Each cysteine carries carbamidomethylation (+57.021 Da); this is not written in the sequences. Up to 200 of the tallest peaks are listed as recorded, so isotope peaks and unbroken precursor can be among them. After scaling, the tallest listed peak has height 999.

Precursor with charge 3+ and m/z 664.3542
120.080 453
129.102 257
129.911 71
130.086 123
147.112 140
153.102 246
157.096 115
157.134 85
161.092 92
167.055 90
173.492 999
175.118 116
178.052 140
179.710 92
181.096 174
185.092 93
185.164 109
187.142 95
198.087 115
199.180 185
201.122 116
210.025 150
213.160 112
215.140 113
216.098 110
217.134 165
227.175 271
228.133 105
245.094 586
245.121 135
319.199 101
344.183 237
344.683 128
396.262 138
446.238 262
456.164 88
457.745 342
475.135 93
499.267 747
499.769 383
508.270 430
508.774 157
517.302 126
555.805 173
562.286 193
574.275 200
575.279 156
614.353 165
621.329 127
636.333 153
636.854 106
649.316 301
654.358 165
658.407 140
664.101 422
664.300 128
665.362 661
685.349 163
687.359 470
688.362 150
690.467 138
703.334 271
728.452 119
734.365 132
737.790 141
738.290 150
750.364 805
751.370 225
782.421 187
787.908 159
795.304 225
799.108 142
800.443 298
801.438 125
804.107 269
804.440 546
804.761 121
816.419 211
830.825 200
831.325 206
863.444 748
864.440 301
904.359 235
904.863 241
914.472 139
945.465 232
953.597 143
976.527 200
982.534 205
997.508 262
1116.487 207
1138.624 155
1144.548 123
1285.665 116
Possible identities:
- HGHELLINTLITSGADTAK, 99%
Elemental formula: C86H143N25O29
Theoretical neutral mass: 1990.0484 Da
Precursor mass error: -3.8 ppm
Share of listed intensity explained: 36%
Bonds covered: 11 of 18
Protein match: Serine/threonine-protein phosphatase 6 regulatory ankyrin repeat subunit B (Ankrd44, B2RXR6)
Protein positions: 349-367
Residues the ladder does not order: H1-L5, G14-D16, T17-A18
Peak labels:
147.112	y1+
319.199	y3+
562.286	y6+
649.316	y7+
750.364	y8+
863.444	y9+
976.527	y10+
574.275	b5+
687.359	b6+
344.183	b6++
800.443	b7+
457.745	b8++
508.270	b9++
129.102	y1-H2O+
130.086	y1-NH3+
201.122	y2-NH3+
499.267	b9-H2O++
555.805	b10-H2O++
198.087	int SGA-H2O
216.098	int SGA
344.683	b6++ isotope
499.769	b9-H2O++ isotope
508.774	b9++ isotope
688.362	b6+ isotope
751.370	y8+ isotope
864.440	y9+ isotope
Likely interfering peptide: LRPIPITASVEIQEPSSR (3+, m/z 665.04): y1+ 175.118, y4+ 446.238, y5+ 575.279, b6+ 690.467, y6+ 703.334, y7+ 816.419, y8+ 945.465

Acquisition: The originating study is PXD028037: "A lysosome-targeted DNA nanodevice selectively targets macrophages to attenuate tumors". The material is from Mus musculus. Protease: trypsin. Spectra from Orbitrap Fusion Lumos, fragmentation method HCD.